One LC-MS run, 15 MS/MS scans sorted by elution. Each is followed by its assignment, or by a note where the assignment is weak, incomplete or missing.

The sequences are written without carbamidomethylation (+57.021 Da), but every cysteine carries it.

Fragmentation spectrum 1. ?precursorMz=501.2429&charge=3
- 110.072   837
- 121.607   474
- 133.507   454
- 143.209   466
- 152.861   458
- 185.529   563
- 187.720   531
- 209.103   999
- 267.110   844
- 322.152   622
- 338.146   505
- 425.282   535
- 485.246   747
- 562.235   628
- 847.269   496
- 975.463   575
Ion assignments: 110.072: H immonium; 209.103: b2; 267.110: HE internal; 322.152: b6-H2O++; 338.146: b3; 485.246: y4; 562.235: b5
Proposed sequence: AHEHSVENLHNSK
ID confidence: 0.90

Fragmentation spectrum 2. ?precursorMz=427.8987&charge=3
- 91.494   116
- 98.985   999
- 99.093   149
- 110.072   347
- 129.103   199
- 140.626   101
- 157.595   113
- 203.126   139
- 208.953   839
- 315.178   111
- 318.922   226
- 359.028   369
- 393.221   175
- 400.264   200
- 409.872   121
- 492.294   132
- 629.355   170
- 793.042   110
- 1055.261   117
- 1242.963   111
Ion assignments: 110.072: H immonium; 315.178: y5++; 393.221: y3; 492.294: y4; 629.355: y5
Proposed sequence: SGKGSVHHVAFR
ID confidence: 0.90

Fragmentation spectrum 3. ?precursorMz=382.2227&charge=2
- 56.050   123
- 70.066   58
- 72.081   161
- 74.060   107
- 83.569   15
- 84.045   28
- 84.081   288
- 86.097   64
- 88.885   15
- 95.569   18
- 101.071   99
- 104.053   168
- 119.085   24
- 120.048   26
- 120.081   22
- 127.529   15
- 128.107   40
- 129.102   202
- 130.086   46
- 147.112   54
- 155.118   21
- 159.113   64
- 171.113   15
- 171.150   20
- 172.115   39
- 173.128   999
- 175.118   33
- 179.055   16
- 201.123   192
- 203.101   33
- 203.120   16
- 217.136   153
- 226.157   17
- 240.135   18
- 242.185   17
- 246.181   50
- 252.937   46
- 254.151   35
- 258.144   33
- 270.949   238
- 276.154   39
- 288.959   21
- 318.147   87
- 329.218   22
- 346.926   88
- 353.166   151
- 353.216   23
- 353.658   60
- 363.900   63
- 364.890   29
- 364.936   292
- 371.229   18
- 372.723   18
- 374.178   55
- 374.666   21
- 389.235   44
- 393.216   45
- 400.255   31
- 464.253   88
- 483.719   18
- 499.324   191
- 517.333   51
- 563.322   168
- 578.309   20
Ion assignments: 72.081: V immonium; 74.060: a1; 84.081: K-NH3 immonium; 104.053: M immonium; 129.102: y1-H2O; 130.086: y1-NH3; 147.112: y1; 171.113: VA internal; 173.128: a2; 201.123: b2; 246.181: y2; 318.147: VAM[Oxidation] internal; 329.218: y3-CH4SO; 353.216: b4-H2O; 371.229: b4; 393.216: y3; 400.255: y4-CH4SO; 464.253: y4; 499.324: y5-CH4SO; 563.322: y5
Proposed sequence: TVVAM[Oxidation]VK
ID confidence: 0.99

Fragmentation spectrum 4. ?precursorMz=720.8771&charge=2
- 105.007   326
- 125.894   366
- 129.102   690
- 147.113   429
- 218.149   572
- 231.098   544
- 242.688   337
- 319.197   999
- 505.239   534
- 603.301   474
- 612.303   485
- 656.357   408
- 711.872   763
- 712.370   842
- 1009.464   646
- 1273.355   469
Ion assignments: 129.102: y1-H2O; 147.113: y1; 218.149: y2; 319.197: y3; 505.239: b9++; 603.301: b11-H2O++; 612.303: b11++; 656.357: y12++; 711.872: precursor-H2O++; 712.370: precursor-NH3++; 1009.464: b9
Proposed sequence: EADALTRDHITAK
ID confidence: 0.90

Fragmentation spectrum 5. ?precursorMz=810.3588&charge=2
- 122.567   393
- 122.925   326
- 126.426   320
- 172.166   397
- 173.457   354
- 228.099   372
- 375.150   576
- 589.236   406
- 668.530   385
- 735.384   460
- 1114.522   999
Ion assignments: 228.099: b3-H2O; 375.150: b4; 589.236: b6-H2O; 735.384: y6; 1114.522: y9
Proposed sequence: TSGEMTDYTTKEEK
ID confidence: 0.60

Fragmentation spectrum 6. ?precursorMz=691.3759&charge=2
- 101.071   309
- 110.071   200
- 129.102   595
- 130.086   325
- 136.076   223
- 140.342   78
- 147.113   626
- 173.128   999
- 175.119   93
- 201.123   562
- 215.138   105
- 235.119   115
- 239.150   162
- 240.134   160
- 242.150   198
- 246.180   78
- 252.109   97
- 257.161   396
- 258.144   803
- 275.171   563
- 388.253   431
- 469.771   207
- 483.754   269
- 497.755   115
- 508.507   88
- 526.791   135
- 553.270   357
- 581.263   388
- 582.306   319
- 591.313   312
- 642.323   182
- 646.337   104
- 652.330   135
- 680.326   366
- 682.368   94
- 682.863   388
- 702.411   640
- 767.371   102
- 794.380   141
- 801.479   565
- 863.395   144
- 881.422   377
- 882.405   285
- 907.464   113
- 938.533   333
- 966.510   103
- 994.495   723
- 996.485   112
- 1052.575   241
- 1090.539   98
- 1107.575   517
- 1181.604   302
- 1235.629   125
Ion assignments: 101.071: Q immonium; 110.071: H immonium; 129.102: y1-H2O; 130.086: y1-NH3; 147.113: y1; 173.128: a2; 201.123: b2; 242.150: LQ internal; 252.109: NH internal; 257.161: y2-H2O; 258.144: y2-NH3; 275.171: y2; 388.253: y3; 469.771: y8++; 497.755: b9++; 526.791: y9++; 553.270: a5; 581.263: b5; 582.306: y10-H2O++; 591.313: y10++; 680.326: b6; 682.368: precursor-H2O++; 682.863: precursor-NH3++; 702.411: y6; 767.371: b7; 801.479: y7; 863.395: b8-H2O; 881.422: b8; 938.533: y8; 994.495: b9; 1052.575: y9; 1090.539: b10-NH3; 1107.575: b10; 1181.604: y10; 1235.629: b11
Proposed sequence: TVENHVSNILQK
ID confidence: 0.99

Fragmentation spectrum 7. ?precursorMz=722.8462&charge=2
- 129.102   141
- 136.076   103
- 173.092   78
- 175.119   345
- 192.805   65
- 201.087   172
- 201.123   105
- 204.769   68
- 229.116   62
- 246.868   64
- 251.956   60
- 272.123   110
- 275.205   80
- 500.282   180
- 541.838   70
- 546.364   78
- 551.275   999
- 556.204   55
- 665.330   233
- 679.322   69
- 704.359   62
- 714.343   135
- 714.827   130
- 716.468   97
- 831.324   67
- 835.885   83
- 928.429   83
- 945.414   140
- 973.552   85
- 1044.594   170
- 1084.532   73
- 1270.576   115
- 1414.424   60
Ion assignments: 175.119: y1; 201.123: a2; 229.116: b2; 272.123: DGV internal; 500.282: y4; 551.275: y9++; 665.330: y11++; 928.429: y7-NH3; 945.414: b8; 1084.532: y9-NH3; 1270.576: b11
Proposed sequence: DIDGVRCEPVER
ID confidence: 0.90

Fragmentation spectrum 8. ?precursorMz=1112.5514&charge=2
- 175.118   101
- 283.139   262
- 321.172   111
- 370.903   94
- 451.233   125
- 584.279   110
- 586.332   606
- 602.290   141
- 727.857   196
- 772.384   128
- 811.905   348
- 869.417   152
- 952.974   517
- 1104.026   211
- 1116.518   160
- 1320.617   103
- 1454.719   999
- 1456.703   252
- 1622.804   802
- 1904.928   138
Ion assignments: 175.118: y1; 283.139: PAN internal; 584.279: b6-H2O; 586.332: y5; 602.290: b6; 727.857: y13++; 772.384: y7; 811.905: y15++; 952.974: y18++; 1104.026: precursor-NH3++; 1116.518: y10; 1454.719: y13; 1622.804: y15; 1904.928: y18
Proposed sequence: FATPANPAPQLSEQGEPGKER
ID confidence: 0.90

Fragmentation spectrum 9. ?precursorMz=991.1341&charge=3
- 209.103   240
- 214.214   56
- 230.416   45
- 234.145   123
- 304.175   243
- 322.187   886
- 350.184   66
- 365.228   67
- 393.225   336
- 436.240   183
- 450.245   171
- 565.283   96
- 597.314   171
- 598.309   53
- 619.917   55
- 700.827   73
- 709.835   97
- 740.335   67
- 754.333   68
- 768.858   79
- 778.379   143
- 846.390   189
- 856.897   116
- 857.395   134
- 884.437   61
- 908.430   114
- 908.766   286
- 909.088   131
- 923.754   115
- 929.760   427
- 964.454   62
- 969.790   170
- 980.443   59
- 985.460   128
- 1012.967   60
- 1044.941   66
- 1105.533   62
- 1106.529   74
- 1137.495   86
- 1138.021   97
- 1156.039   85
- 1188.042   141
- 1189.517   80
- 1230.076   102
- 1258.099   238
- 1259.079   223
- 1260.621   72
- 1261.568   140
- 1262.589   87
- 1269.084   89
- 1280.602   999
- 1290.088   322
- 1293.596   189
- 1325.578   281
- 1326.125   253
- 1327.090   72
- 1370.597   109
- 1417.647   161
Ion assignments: 209.103: HA internal; 234.145: y2; 304.175: b3-H2O; 322.187: b3; 365.228: a4; 393.225: b4; 436.240: y4; 450.245: b5; 565.283: y5; 597.314: b6; 856.897: y15++; 857.395: y15++ M+1; 929.760: y25+++; 985.460: precursor-NH3+++; 1156.039: y21-CH4SO++; 1188.042: y21++; 1261.568: y22++; 1262.589: y11-H2O; 1280.602: y11; 1290.088: y23++; 1417.647: y12
Proposed sequence: AIHAGFTSVM[Oxidation]IDASHHPFEENVETTSK
ID confidence: 0.90

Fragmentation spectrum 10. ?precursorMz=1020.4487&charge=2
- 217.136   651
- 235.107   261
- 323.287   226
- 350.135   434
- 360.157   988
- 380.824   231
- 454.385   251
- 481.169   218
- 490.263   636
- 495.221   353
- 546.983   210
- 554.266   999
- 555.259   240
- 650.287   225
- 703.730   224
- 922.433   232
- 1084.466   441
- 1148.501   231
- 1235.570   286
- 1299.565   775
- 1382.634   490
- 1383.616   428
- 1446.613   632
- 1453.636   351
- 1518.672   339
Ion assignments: 217.136: a2; 235.107: YA internal; 350.135: DYA internal; 360.157: b3; 490.263: y4-CH4SO; 554.266: y4; 650.287: y10++; 1084.466: y8; 1235.570: y10-CH4SO; 1299.565: y10; 1382.634: y11-CH4SO; 1446.613: y11
Proposed sequence: MLDYAFSQYETHPM[Oxidation]YK
ID confidence: 0.90

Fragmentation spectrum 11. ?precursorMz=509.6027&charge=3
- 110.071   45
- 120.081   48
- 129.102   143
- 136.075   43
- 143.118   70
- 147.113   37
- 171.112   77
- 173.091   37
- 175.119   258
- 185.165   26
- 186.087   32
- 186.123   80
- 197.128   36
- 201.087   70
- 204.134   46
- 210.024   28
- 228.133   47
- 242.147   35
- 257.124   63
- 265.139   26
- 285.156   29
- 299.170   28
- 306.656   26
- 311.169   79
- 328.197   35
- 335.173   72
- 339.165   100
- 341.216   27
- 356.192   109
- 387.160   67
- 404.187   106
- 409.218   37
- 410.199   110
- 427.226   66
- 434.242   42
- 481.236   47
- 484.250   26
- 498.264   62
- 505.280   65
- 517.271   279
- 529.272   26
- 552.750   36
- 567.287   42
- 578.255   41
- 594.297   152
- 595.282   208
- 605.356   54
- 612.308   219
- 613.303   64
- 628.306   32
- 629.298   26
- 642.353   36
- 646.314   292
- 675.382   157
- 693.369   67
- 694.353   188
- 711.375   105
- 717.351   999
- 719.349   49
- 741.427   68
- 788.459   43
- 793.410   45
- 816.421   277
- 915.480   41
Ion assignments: 143.118: VA-CO internal; 171.112: VA internal; 173.091: AE-CO internal; 175.119: y1; 186.087: AN internal; 201.087: AE internal; 228.133: IN internal; 242.147: VAA internal; 257.124: b3; 285.156: ANV internal; 299.170: AGVA internal; 328.197: a4; 339.165: b4-NH3; 356.192: b4; 387.160: y3-NH3; 404.187: y3; 409.218: b5-H2O; 410.199: b5-NH3; 427.226: b5; 481.236: b6-NH3; 498.264: b6; 517.271: y4; 594.297: b7-H2O; 595.282: b7-NH3; 612.308: b7; 628.306: y5-H2O; 646.314: y5; 693.369: b8-H2O; 694.353: b8-NH3; 711.375: b8; 717.351: y6; 793.410: b9-NH3; 816.421: y7; 915.480: y8
Proposed sequence: QAGVAANVVAEINDR
ID confidence: 0.99
Probable second peptide in the scan: SKQQIGVIGLAVMGK (3+, m/z 510.30): 147.113: y1; 204.134: y2; 335.173: y3; 434.242: y4; 505.280: y5; 642.353: b6; 675.382: y7; 741.427: b7

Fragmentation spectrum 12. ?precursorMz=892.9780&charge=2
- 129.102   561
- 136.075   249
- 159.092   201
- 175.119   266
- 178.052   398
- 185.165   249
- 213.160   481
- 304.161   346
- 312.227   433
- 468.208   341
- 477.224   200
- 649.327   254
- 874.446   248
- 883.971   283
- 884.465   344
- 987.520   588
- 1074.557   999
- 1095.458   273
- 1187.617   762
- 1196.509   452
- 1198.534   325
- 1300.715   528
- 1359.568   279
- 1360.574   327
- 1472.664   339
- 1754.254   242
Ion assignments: 175.119: y1; 185.165: VL-CO internal; 213.160: VL internal; 468.208: b4-NH3; 883.971: precursor-H2O++; 884.465: precursor-NH3++; 987.520: y9; 1074.557: y10; 1187.617: y11; 1300.715: y12
Proposed sequence: QEQVLLSGGVIQQETR
ID confidence: 0.90

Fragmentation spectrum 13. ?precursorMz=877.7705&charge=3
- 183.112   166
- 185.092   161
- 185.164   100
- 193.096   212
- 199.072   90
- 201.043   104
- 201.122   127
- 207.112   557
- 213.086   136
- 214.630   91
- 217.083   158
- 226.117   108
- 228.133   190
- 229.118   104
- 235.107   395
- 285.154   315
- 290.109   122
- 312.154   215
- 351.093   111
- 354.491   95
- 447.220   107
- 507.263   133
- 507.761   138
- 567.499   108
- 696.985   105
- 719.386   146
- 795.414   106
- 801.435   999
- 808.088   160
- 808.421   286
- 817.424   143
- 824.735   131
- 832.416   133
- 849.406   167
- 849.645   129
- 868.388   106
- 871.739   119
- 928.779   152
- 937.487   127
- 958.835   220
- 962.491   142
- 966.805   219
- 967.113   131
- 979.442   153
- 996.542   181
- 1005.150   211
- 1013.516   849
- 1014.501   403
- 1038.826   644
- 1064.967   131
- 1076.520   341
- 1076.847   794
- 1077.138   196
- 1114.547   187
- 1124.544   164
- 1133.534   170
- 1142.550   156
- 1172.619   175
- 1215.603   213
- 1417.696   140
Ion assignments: 207.112: a2; 235.107: b2; 285.154: NGI internal; 507.263: y9++; 507.761: y9++ M+1; 801.435: y7; 849.406: b17-H2O++; 996.542: b10; 1013.516: y9; 1114.547: y10; 1133.534: y22-H2O++; 1142.550: y22++; 1215.603: y11; 1417.696: y13-H2O
Proposed sequence: SFLGVNGIHAEAGYTTPDPDESLLK
ID confidence: 0.90

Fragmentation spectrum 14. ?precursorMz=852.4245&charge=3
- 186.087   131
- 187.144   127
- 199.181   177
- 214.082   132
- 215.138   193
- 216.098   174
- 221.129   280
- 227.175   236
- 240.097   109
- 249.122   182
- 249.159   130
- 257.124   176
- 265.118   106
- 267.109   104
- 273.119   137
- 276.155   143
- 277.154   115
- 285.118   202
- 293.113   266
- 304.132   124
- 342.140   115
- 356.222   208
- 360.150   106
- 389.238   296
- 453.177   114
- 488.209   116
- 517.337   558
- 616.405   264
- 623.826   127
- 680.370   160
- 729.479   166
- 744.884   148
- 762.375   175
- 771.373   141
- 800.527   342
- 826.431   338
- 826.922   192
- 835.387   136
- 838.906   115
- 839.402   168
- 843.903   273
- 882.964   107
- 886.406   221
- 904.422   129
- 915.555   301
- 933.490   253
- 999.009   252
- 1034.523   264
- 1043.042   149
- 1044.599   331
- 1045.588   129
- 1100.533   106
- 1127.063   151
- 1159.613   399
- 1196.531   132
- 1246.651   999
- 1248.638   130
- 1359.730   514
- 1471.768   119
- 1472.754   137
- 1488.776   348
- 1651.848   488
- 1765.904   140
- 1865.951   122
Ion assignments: 186.087: GQ internal; 187.144: TI-CO internal; 215.138: TI internal; 216.098: b3; 249.159: IY-CO internal; 257.124: GQA internal; 265.118: YE-CO internal; 273.119: SGQ internal; 276.155: y2; 277.154: IY internal; 285.118: b4-H2O; 293.113: YE internal; 304.132: AMT internal; 342.140: b5-H2O; 360.150: b5; 389.238: y3; 488.209: b6; 517.337: y4; 616.405: y5; 623.826: y11++; 680.370: y12++; 729.479: y6; 744.884: y13++; 800.527: y7; 826.431: y14++; 882.964: y15++; 886.406: b10-H2O; 904.422: b10; 915.555: y8; 933.490: y16++; 999.009: y17++; 1034.523: y18++; 1044.599: y9; 1127.063: y20++; 1159.613: y10; 1196.531: b12; 1246.651: y11; 1359.730: y12; 1471.768: y13-NH3; 1488.776: y13; 1651.848: y14; 1865.951: y16
Proposed sequence: AGSSGQAMTIYELSDEDALVKLEK
ID confidence: 0.99

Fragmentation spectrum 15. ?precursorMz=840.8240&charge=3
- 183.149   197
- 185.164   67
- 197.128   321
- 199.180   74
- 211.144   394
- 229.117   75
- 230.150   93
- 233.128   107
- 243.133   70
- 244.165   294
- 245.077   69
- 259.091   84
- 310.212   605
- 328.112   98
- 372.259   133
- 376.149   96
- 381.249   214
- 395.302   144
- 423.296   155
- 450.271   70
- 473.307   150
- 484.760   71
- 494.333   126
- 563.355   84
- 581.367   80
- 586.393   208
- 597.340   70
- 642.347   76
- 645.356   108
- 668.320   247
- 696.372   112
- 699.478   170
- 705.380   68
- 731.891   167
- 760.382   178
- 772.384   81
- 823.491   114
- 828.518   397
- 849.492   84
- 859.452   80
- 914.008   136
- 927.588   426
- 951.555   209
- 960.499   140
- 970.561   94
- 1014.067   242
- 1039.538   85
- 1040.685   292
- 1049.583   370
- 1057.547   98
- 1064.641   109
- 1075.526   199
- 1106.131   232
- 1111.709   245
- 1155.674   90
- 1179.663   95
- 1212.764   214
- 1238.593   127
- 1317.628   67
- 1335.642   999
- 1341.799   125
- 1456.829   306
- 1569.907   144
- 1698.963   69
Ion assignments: 183.149: a2; 197.128: PV internal; 211.144: b2; 229.117: LD internal; 230.150: TK internal; 243.133: LE internal; 244.165: y2; 245.077: DE internal; 310.212: b3; 372.259: y3; 381.249: PVIA internal; 395.302: a4; 423.296: b4; 473.307: y4; 494.333: b5; 563.355: b6-H2O; 581.367: b6; 586.393: y5; 699.478: y6; 823.491: b8; 828.518: y7; 849.492: y15++; 914.008: y16++; 927.588: y8; 951.555: b9; 970.561: y17++; 1014.067: y18++; 1040.685: y9; 1049.583: y19++; 1064.641: b10; 1106.131: y20++; 1111.709: y10; 1155.674: y21++; 1179.663: b11; 1212.764: y11; 1341.799: y12; 1456.829: y13; 1569.907: y14
Proposed sequence: LPVIASLEQLDETALVEILTKPK
ID confidence: 0.99

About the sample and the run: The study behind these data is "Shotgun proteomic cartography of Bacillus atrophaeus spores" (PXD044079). Organism(s): Bacillus atrophaeus ATCC 9372. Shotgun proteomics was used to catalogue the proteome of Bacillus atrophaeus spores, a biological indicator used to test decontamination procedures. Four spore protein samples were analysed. Experimental condition: strain: ATCC 9372; material: spores; extract: SDS-PAGE single band, trypsin digest. Enzyme: trypsin. Analysis was carried out on Q Exactive HF.